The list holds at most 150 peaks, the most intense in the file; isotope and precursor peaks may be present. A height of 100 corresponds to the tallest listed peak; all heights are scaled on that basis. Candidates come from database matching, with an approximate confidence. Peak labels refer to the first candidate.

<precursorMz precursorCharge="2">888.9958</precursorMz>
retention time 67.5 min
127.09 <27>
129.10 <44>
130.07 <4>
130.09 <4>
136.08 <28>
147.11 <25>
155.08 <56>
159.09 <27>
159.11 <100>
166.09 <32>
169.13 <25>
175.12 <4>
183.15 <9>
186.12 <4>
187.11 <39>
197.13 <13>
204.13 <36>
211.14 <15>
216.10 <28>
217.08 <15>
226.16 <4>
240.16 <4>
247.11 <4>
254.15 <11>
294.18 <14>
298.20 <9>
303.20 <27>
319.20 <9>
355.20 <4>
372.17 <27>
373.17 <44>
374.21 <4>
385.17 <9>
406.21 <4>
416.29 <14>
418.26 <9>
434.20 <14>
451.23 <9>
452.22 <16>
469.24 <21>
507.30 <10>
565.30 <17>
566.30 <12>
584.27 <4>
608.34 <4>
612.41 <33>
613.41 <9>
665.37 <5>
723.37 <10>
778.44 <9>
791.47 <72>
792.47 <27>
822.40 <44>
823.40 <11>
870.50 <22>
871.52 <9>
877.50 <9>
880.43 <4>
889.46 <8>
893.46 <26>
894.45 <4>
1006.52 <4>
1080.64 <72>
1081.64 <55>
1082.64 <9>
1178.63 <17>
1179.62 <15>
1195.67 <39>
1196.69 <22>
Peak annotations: 147.11 y1 +K, 204.13 y2 +G, 303.20 y3 +V, 416.29 y4 +I, 612.41 y6 +PV, 870.50 y9 +GNS, 1080.64 y11 +PI, 1195.67 y12 +D, 155.08 b2 +GP, 254.15 b3 +V, 355.20 b4 +T, 469.24 b5 +N, 129.10 y1-H2O, 130.09 y1-NH3, 186.12 y2-H2O, 187.11 y2-NH3, 451.23 b5-H2O, 452.22 b5-NH3, 565.30 b6-NH3, 127.09 a2, 226.16 a3, 169.13 int PV-CO, 183.15 int PI-CO, 197.13 int PV, 211.14 int PI, 216.10 int TN, 566.30 int PIGNSP, 1081.64 y11 iso1, 1196.69 y12 iso1
Suggested sequence: GPVTNIDPIGNSPVIVGK (confidence 0.99)
Modified residues: none
Intensity explained: 51%
Backbone bonds with an ion: 12 of 17
Residues whose order the peaks leave open: G1-P2, P8-I9, G10-S12, P13-V14

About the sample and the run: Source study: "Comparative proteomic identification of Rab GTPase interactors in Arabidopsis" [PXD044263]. In terms of species, the sample is from Arabidopsis thaliana. Experimental condition: strain: Col-0; material: roots; treatment: naphthyl acetic acid; dose: 5 µM; time: 3 days after treatment (17 days growth); medium: 0.3x Murashige and Skoog, 1% sucrose, liquid; extract: anti-GFP co-immunoprecipitation of crosslinked microsomes. Enzymatic digestion was performed using trypsin. Spectra were acquired on Q Exactive.